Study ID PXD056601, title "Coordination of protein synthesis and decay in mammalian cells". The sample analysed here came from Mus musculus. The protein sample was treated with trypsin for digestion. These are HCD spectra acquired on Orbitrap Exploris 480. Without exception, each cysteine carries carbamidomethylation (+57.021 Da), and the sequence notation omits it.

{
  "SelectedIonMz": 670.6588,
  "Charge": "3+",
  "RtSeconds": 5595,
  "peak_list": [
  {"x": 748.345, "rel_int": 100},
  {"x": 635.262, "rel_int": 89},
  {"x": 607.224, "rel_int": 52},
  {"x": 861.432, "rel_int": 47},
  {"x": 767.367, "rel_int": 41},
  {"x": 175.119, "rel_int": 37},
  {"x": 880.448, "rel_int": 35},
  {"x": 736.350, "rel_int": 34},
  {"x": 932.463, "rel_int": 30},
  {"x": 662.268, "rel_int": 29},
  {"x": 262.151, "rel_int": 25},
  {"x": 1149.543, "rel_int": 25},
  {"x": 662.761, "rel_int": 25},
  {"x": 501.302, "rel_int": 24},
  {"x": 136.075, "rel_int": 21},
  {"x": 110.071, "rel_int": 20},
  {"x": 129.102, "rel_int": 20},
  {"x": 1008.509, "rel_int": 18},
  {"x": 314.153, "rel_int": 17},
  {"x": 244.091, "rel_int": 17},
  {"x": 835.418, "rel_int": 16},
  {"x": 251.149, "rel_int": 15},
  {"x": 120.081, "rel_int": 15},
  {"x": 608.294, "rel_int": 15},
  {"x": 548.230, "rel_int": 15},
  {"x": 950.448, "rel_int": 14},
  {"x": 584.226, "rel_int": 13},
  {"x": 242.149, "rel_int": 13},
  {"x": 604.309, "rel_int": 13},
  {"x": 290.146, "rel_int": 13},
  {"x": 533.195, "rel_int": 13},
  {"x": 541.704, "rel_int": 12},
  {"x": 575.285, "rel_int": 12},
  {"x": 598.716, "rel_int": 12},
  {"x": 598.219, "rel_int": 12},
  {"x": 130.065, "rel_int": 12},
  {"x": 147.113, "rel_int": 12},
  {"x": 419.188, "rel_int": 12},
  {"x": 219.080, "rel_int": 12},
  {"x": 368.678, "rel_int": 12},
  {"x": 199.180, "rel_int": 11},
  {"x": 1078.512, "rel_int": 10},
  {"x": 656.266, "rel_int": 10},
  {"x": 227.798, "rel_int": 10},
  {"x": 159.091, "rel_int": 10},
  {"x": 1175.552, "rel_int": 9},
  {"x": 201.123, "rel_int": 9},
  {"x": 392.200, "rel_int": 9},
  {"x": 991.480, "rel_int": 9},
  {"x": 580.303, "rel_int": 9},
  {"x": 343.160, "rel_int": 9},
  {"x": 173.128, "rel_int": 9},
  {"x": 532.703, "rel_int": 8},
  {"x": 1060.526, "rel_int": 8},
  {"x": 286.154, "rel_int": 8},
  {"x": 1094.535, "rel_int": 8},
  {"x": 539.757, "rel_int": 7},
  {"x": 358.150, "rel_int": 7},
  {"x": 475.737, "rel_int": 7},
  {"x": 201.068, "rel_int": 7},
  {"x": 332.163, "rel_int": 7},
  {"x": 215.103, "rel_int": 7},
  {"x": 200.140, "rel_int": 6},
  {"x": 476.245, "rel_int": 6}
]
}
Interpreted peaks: [(175.119, "y1+"), (290.146, "y2+"), (419.188, "y3+"), (548.230, "y4+"), (635.262, "y5+"), (748.345, "y6+"), (861.432, "y7+"), (932.463, "y8+"), (1060.526, "y9+"), (1175.552, "y10+"), (251.149, "b2+"), (608.294, "b5+"), (736.350, "b6+"), (368.678, "b6++"), (835.418, "b7+"), (950.448, "b8+"), (1078.512, "b9+"), (539.757, "b9++"), (1149.543, "b10+"), (173.128, "internal-LS-CO"), (201.123, "internal-LS"), (215.103, "internal-VD"), (244.091, "internal-DQ"), (343.160, "internal-QVD"), (358.150, "internal-NGW"), (110.071, "immonium H"), (159.091, "immonium W")]
Possible sequences:
* LHNGWQVDQAILSEEDR (99%)
Modified residues: none
Molecular formula: C86H132N26O30
Error: -2.8 ppm
Matched intensity: 51%
Cleavages seen: 13 of 16
Protein: Thioredoxin-like protein 4A (Txnl4a, P83877)
Taxon: Mus musculus
Observed mass: 2008.955 Da
Peptide ends: one end was not made by the enzyme
Order taken from the database: L1-H2, N3-W5